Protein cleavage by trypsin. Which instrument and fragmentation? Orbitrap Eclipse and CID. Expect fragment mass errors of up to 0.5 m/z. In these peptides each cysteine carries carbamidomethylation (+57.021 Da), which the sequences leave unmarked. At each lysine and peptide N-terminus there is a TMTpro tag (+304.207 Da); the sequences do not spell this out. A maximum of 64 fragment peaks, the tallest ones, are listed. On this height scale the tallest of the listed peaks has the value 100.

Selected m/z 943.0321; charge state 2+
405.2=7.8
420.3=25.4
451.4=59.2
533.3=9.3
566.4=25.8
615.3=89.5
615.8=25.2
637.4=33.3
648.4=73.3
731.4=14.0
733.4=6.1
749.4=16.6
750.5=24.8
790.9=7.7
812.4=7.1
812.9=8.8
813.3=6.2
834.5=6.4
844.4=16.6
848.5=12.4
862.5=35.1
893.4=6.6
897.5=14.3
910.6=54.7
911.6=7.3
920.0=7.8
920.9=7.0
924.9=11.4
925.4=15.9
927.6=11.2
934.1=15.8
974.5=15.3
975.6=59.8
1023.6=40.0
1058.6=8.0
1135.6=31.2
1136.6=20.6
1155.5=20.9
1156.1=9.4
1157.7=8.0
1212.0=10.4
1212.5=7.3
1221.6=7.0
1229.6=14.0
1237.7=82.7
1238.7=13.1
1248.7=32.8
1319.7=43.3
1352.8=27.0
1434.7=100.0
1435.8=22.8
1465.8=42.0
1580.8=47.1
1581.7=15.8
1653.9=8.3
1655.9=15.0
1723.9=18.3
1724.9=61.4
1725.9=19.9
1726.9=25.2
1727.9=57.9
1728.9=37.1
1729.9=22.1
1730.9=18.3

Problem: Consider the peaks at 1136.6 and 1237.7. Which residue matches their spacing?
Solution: The gap comes to 101.1. The residue that fits is threonine (T), residue mass 101.0.

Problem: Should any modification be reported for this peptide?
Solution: No, none.

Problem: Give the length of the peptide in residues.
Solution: Length: 11 residues.

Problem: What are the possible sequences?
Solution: DIDTLLCLADK - 0.99

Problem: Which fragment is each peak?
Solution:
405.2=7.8 n/a
420.3=25.4 b1
451.4=59.2 y1
533.3=9.3 b2
566.4=25.8 y2
615.3=89.5 n/a
615.8=25.2 n/a
637.4=33.3 y3
648.4=73.3 b3
731.4=14.0 b4-18
733.4=6.1 n/a
749.4=16.6 b4
750.5=24.8 y4
790.9=7.7 n/a
812.4=7.1 n/a
812.9=8.8 n/a
813.3=6.2 n/a
834.5=6.4 a5
844.4=16.6 b5-18
848.5=12.4 n/a
862.5=35.1 b5
893.4=6.6 y5-17
897.5=14.3 n/a
910.6=54.7 y5
911.6=7.3 y5+i
920.0=7.8 n/a
920.9=7.0 n/a
924.9=11.4 n/a
925.4=15.9 n/a
927.6=11.2 n/a
934.1=15.8 precursor-18^2
974.5=15.3 n/a
975.6=59.8 b6
1023.6=40.0 y6
1058.6=8.0 n/a
1135.6=31.2 b7
1136.6=20.6 y7
1155.5=20.9 n/a
1156.1=9.4 n/a
1157.7=8.0 n/a
1212.0=10.4 n/a
1212.5=7.3 n/a
1221.6=7.0 n/a
1229.6=14.0 n/a
1237.7=82.7 y8
1238.7=13.1 y8+i
1248.7=32.8 b8
1319.7=43.3 b9
1352.8=27.0 y9
1434.7=100.0 b10
1435.8=22.8 b10+i
1465.8=42.0 y10
1580.8=47.1 n/a
1581.7=15.8 n/a
1653.9=8.3 n/a
1655.9=15.0 n/a
1723.9=18.3 n/a
1724.9=61.4 n/a
1725.9=19.9 n/a
1726.9=25.2 n/a
1727.9=57.9 n/a
1728.9=37.1 n/a
1729.9=22.1 n/a
1730.9=18.3 n/a

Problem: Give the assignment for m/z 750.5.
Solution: The annotation at m/z 750.5 is y4, which stands for the last 4 residues (LADK), charge 1+.

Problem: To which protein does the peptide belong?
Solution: ATP-grasp domain-containing protein (KY5_4565, A0A291QDP5), residues 86 to 96.

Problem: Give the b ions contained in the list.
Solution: b1, b2, b3, b4, b5, b6, b7, b8, b9 and b10.

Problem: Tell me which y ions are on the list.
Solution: y1, y2, y3, y4, y5, y6, y7, y8, y9 and y10.